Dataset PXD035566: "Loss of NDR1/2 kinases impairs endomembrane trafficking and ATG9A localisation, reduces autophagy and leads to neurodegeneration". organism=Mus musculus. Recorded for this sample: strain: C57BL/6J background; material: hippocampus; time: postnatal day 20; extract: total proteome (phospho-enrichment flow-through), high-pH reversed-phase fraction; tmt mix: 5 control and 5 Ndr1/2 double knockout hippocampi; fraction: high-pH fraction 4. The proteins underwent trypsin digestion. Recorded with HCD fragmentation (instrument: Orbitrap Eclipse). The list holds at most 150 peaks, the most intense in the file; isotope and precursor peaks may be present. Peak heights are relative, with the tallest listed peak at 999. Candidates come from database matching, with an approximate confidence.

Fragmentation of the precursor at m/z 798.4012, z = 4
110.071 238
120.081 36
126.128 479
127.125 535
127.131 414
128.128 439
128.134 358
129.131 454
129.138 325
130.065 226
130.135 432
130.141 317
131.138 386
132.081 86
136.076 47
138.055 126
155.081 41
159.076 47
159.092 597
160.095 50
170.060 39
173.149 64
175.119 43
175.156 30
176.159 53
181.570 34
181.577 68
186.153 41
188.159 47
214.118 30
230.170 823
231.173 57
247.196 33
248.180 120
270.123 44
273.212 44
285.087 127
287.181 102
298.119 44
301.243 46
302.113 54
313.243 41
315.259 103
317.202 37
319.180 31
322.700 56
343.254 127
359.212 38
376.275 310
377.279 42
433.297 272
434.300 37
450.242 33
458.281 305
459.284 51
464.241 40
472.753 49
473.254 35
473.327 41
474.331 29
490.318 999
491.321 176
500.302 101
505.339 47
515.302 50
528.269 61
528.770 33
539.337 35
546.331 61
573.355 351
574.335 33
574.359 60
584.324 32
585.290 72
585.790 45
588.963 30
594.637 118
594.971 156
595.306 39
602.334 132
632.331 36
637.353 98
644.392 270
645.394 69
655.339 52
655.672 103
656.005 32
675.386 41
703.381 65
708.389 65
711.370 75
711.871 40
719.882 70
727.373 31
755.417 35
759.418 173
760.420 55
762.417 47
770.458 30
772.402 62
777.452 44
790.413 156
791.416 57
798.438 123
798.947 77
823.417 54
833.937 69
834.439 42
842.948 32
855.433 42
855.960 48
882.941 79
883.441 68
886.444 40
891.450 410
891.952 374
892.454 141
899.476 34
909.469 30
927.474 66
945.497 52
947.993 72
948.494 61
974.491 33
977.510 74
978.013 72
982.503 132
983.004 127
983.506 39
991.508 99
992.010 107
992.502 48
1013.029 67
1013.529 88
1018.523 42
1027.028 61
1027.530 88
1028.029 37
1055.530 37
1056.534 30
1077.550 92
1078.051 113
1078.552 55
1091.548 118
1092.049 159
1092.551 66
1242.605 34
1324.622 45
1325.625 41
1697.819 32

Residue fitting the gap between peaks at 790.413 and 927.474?
Difference 137.061, in line with histidine (H) (residue mass 137.059).

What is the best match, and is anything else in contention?
  [+229.1629]-LDGSTSHQNLRVEDLSAEWDAM[+15.9949]GGK[+229.1629] [0.99]

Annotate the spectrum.
m/z 376.275: y1
m/z 433.297: y2
m/z 490.318: y3
m/z 637.353: y4
m/z 319.180: y4^2+
m/z 708.389: y5
m/z 823.417: y6
m/z 343.254: b1
m/z 458.281: b2
m/z 515.302: b3
m/z 602.334: b4
m/z 703.381: b5
m/z 790.413: b6
m/z 927.474: b7
m/z 464.241: b7^2+
m/z 1055.530: b8
m/z 528.269: b8^2+
m/z 585.290: b9^2+
m/z 719.882: b11^2+
m/z 833.937: b13^2+
m/z 891.450: b14^2+
m/z 594.637: b14^3+
m/z 947.993: b15^2+
m/z 632.331: b15^3+
m/z 991.508: b16^2+
m/z 1027.028: b17^2+
m/z 1091.548: b18^2+
m/z 573.355: y4-64
m/z 287.181: y4-64^2+
m/z 644.392: y5-64
m/z 759.418: y6-64
m/z 945.497: y7-64
m/z 584.324: b4-18
m/z 772.402: b6-18
m/z 909.469: b7-18
m/z 711.370: b11-17^2+
m/z 882.941: b14-17^2+
m/z 982.503: b16-18^2+
m/z 1018.523: b17-17^2+
m/z 315.259: a1
m/z 574.335: a4
m/z 675.386: a5
m/z 762.417: a6
m/z 899.476: a7
m/z 1027.530: a8
m/z 159.076: internal-SA
m/z 302.113: internal-WD
m/z 110.071: imm(H)
m/z 159.092: imm(W)
m/z 230.170: whole tag
m/z 126.128: tag reporter
m/z 127.125: tag reporter
m/z 127.131: tag reporter
m/z 128.128: tag reporter
m/z 128.134: tag reporter
m/z 129.131: tag reporter
m/z 129.138: tag reporter
m/z 130.135: tag reporter
m/z 130.141: tag reporter
m/z 131.138: tag reporter
m/z 160.095: imm(W) 13C
m/z 231.173: whole tag 13C
m/z 377.279: y1 13C
m/z 434.300: y2 13C
m/z 459.284: b2 13C
m/z 491.321: y3 13C
m/z 528.770: b8^2+ 13C
m/z 574.359: y4-64 13C
m/z 585.790: b9^2+ 13C
m/z 594.971: b14^3+ 13C
m/z 595.306: b14^3+ 13C2
m/z 645.394: y5-64 13C
m/z 711.871: b11-17^2+ 13C
m/z 760.420: y6-64 13C
m/z 791.416: b6 13C
m/z 834.439: b13^2+ 13C
m/z 883.441: b14-17^2+ 13C
m/z 891.952: b14^2+ 13C
m/z 892.454: b14^2+ 13C2
m/z 948.494: b15^2+ 13C
m/z 983.004: b16-18^2+ 13C
m/z 983.506: b16-18^2+ 13C2
m/z 992.010: b16^2+ 13C
m/z 1056.534: b8 13C
m/z 1092.049: b18^2+ 13C
m/z 1092.551: b18^2+ 13C2

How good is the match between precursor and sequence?
Theoretical m/z = 798.4014, thus error = -0.3 ppm.

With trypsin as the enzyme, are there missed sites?
The chain stayed uncut after R11, which makes 1.

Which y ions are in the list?
y1, y2, y3, y4, y5 and y6.

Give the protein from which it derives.
Fibronectin type III and SPRY domain-containing protein 1 (Fsd1, Q7TPM6), residues 272 to 296.